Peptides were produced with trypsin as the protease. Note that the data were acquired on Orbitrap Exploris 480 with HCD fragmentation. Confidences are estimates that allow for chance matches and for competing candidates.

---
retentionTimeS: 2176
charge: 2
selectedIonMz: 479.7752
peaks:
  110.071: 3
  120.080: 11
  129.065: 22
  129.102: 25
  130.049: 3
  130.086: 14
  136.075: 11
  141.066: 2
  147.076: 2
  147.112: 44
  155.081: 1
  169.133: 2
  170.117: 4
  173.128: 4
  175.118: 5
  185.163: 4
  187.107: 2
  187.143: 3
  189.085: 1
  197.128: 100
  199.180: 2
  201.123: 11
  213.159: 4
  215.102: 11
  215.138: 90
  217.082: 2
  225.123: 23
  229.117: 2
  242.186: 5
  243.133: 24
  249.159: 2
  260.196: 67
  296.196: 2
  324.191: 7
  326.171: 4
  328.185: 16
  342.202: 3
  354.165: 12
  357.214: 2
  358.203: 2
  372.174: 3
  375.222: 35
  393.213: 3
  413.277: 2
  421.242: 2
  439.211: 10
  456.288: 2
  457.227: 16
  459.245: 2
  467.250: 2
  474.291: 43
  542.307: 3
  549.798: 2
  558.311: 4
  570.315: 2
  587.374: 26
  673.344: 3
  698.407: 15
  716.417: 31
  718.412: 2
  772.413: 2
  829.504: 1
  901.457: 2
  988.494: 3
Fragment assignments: 147.11 -> y1 | 260.20 -> y2 | 375.22 -> y3 | 474.29 -> y4 | 587.37 -> y5 | 716.42 -> y6 | 829.50 -> y7 | 243.13 -> b2 | 372.17 -> b3 | 129.10 -> y1-H2O | 130.09 -> y1-NH3 | 242.19 -> y2-H2O | 357.21 -> y3-H2O | 698.41 -> y6-H2O | 225.12 -> b2-H2O | 354.17 -> b3-H2O | 467.25 -> b4-H2O | 215.14 -> a2 | 185.16 -> internal IV-CO | 187.11 -> internal VD-CO | 201.12 -> internal DI-CO | 213.16 -> internal IV | 215.10 -> internal VD | 229.12 -> internal DI | 324.19 -> internal EIV-H2O | 328.19 -> internal IVD | 342.20 -> internal EIV | 457.23 -> internal EIVD
Proposed sequence: EIEIVDIK
Estimated confidence: 99%
Modifications: none
Chemical formula: C43H75N9O15
Precursor error: -2.5 ppm
Backbone bonds with an ion: 7 of 7
Measured neutral mass: 957.536 Da